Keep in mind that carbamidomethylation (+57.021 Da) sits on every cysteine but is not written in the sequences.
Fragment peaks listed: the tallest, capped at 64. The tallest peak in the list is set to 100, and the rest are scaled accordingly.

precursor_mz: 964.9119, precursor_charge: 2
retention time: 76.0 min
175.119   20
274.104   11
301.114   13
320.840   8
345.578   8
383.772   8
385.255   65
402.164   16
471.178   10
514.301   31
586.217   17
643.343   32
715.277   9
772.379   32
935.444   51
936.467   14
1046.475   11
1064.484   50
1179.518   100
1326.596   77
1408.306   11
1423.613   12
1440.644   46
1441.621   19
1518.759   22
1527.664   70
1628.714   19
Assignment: GAGDTSNFDEYEEEPLR (confidence 0.99)
Elemental formula: C81H117N21O34
Calculated monoisotopic mass: 1927.8072 Da
Error: +1.1 ppm
Organism: Ramazzottius varieornatus
Neutral mass: 1927.809 Da
Order not fixed by the main ion series: G1-D4, P15-L16
Assigned peaks: 1179.52 (y9), 1326.60 (y10), 1527.66 (y12), 385.26 (y3), 935.44 (y7), 1064.48 (y8), 1440.64 (y11), 772.38 (y6), 643.34 (y5), 514.30 (y4), 175.12 (y1), 1628.71 (y13), 586.22 (b7-NH3), 402.16 (b5), 301.11 (b4), 1423.61 (y11-NH3), 1046.48 (y8-H2O), 274.10 (GDT internal), 471.18 (b6-H2O)

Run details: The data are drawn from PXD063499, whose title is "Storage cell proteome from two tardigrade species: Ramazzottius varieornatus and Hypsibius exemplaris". Species in the dataset: Ramazzottius varieornatus and Hypsibius exemplaris. Recorded for this sample: material: storage cells; treatment: starved 48 h. The protease here was trypsin. Instrument = Orbitrap Exploris 480; fragmentation = HCD.